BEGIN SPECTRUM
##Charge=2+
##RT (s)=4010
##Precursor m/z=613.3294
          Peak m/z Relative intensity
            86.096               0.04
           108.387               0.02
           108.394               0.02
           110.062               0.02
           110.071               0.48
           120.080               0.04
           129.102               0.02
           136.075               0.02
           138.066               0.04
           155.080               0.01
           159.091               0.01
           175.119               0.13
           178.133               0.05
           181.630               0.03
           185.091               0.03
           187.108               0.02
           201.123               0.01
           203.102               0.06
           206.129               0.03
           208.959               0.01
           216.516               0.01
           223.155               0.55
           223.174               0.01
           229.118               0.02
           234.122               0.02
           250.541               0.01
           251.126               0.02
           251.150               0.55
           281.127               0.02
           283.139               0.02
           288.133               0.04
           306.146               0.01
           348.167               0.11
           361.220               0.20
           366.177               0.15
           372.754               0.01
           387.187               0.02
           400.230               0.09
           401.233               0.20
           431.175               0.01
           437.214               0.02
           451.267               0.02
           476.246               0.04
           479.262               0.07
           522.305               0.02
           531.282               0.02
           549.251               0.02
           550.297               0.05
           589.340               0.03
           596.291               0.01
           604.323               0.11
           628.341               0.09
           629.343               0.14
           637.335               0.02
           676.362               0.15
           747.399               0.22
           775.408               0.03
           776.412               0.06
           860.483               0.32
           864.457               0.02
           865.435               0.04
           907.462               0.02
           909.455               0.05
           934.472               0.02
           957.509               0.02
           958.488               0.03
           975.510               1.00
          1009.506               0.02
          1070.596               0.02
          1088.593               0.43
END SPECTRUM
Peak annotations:
ion	m/z
y1 +R	175.119
y3 +SV	361.220
y4 +D	476.246
y6 +SL	676.362
y7 +A	747.399
y8 +L	860.483
y9 +D	975.510
y10 +L	1088.593
b2 +HL	251.150
b3 +D	366.177
b4 +L	479.262
b5 +A	550.297
b6 +S	637.335
b8 +LD	865.435
y9-NH3	958.488
b3-H2O	348.167
a2	223.155
a4	451.267
a5	522.305
precursor-H2O++	604.323
internal-SV	187.108
internal-SL	201.123
internal-LD	229.118
internal-DLAS	387.187
immonium L/I	86.096
immonium H	110.071
Sequence: HLDLASLDSVR
How sure: 99%
Modifications: none; Chemical formula: C52H88N16O18; Mass error: -1.6 ppm; Share of listed intensity explained: 77%; Cleavages seen: 9 of 10; Order taken from the database: S9-V10

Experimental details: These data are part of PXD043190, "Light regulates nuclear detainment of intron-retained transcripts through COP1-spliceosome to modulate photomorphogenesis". The biological material was derived from Arabidopsis thaliana. Sample conditions: genotype: DCS2 overexpression (YFP tag); treatment: immunoprecipitation bait DCS2 (YFP tag). Enzyme: trypsin. Tandem mass spectra were obtained on Orbitrap Fusion by means of HCD fragmentation.